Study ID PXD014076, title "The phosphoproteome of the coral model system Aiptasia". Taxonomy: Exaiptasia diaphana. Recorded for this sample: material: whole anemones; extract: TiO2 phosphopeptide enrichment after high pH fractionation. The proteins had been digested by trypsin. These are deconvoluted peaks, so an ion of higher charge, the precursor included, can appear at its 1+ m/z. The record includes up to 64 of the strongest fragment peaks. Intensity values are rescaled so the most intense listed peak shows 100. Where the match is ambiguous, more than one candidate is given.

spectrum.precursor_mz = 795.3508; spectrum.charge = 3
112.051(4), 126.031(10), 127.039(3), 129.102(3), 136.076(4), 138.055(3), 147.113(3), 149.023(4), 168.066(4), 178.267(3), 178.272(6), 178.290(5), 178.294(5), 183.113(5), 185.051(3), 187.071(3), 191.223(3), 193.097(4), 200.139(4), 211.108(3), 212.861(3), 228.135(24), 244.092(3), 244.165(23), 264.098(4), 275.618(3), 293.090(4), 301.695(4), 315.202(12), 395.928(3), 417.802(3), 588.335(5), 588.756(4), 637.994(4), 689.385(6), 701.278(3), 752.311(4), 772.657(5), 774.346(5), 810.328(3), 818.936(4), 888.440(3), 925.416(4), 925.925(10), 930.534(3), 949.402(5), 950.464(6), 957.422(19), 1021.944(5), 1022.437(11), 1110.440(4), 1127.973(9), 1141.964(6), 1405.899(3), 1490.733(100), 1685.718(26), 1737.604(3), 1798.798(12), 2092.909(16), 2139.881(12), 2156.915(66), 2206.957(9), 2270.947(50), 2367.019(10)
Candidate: INNEDLNNNNQENM[Oxidation]TSSVAPK, carrying a sodium ion in place of a proton (+21.982 Da) at an undetermined site
Posterior probability: 0.90
Neutral mass: 2383.031 Da
Annotated peaks:
ion	m/z
y1-H2O	129.102
y1	147.113
a2	200.139
b2-NH3	211.108
b2	228.135
int(NE)	244.092
y2	244.165
y3	315.202
y6	588.335
y7	689.385
y17-CH4SO^2	925.416
y9	950.464
y17^2	957.422
y18^2	1021.944
y18^2 iso1	1022.437
y15	1685.718
y16	1798.798
y19-CH4SO	2092.909
y19-NH3	2139.881
y19	2156.915
y20-CH4SO	2206.957
y20	2270.947